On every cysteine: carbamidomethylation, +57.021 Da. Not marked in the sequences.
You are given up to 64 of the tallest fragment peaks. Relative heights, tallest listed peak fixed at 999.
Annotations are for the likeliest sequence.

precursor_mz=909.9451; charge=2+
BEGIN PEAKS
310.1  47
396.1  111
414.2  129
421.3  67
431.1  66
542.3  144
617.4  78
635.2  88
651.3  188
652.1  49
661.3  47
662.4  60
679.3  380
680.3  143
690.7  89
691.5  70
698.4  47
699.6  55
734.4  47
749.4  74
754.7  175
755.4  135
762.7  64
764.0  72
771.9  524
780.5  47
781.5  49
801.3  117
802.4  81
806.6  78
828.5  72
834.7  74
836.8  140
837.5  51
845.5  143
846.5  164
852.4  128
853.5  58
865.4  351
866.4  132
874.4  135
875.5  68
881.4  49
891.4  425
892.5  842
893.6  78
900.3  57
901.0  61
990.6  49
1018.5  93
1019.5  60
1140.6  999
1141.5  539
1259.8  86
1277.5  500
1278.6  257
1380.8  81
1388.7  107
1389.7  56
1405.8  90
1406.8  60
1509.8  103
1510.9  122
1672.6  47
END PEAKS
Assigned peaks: y9 (1140.6) | y9 iso1 (1141.5) | y12^2 (771.9) | y10 (1277.5) | b5 (679.3) | y10 iso1 (1278.6) | a5 (651.3) | b4 (542.3) | b5 iso1 (680.3) | b13^2 (836.8) | b3 (414.2) | y6 (801.3) | b3-H2O (396.1) | y11-NH3 (1388.7) | b12 (1509.8) | b8 (1018.5) | y11 (1405.8) | b11^2 (690.7) | b11 (1380.8) | y3-H2O (421.3) | parent-H2O^2 (901.0) | y11 iso1 (1406.8) | b5-NH3 (662.4) | b8 iso1 (1019.5) | y11-NH3 iso1 (1389.7) | y2 (310.1) | b5-H2O (661.3) | b13 (1672.6)
Putative IDs:
1. YLHQHPELSFQEYK (very strong, 99%)
Chemical formula: C85H119N21O24; Precursor error: +1.1 ppm; Protein: Amidohydrolase (HNR31_001580, A0A7W0C050); Observed mass: 1817.876 Da

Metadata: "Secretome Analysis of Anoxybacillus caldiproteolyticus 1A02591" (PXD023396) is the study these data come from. Sample source (organism): Thermaerobacillus caldiproteolyticus. Recorded for this sample: strain: 1A02591; material: culture supernatant (secretome); medium: casein medium (0.3% casein, 0.2% yeast extract, artificial seawater, pH 7.5); time: 12 h growth at 55°C; extract: TCA/acetone precipitated proteins, trypsin digest; genome: JAEILW000000000. The peptides result from digestion with trypsin. Which instrument and fragmentation? LTQ Orbitrap Elite and CID. Expect fragment mass errors of up to 0.5 m/z.